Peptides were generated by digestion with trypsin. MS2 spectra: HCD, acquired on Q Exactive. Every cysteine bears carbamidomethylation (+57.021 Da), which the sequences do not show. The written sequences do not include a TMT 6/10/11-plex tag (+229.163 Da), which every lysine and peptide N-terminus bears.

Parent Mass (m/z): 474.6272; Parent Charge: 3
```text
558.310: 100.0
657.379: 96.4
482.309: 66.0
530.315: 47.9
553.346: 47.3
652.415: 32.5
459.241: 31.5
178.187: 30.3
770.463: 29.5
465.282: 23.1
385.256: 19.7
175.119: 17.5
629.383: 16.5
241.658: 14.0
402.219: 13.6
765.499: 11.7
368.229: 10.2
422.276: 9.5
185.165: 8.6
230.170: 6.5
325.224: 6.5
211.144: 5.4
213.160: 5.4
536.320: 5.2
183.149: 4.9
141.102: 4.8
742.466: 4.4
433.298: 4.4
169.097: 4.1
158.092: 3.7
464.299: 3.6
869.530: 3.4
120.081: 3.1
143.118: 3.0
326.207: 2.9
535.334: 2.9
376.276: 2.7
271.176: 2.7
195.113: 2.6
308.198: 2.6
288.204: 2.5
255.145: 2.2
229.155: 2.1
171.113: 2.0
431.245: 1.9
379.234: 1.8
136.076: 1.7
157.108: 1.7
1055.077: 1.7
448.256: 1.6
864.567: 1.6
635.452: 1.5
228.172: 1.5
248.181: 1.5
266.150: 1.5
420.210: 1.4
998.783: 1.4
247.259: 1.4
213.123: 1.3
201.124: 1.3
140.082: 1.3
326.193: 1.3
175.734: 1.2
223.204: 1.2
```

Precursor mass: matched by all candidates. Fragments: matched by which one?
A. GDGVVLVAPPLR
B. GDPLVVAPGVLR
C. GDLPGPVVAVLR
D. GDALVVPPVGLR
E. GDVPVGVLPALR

Selected: A, GDGVVLVAPPLR.

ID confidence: 0.99
Fragment assignments:
175.12 → y1 +R
288.20 → y2 +L
385.26 → y3 +P
482.31 → y4 +P
241.66 → y4^2
553.35 → y5 +A
652.42 → y6 +V
765.50 → y7 +L
864.57 → y8 +V
379.23 → y11^3 +DGV
402.22 → b2 +GD
459.24 → b3 +G
558.31 → b4 +V
657.38 → b5 +V
770.46 → b6 +L
869.53 → b7 +V
157.11 → y1-H2O
158.09 → y1-NH3
271.18 → y2-NH3
368.23 → y3-NH3
464.30 → y4-H2O
465.28 → y4-NH3
536.32 → y5-NH3
431.25 → a3
530.32 → a4
629.38 → a5
742.47 → a6
141.10 → AP-CO internal
143.12 → VA-CO internal
169.10 → AP internal
171.11 → VA internal
183.15 → PL-CO internal
185.17 → VL-CO internal
195.11 → PP internal
211.14 → PL internal
213.16 → VL internal
266.15 → APP internal
308.20 → PPL internal
230.17 → intact tag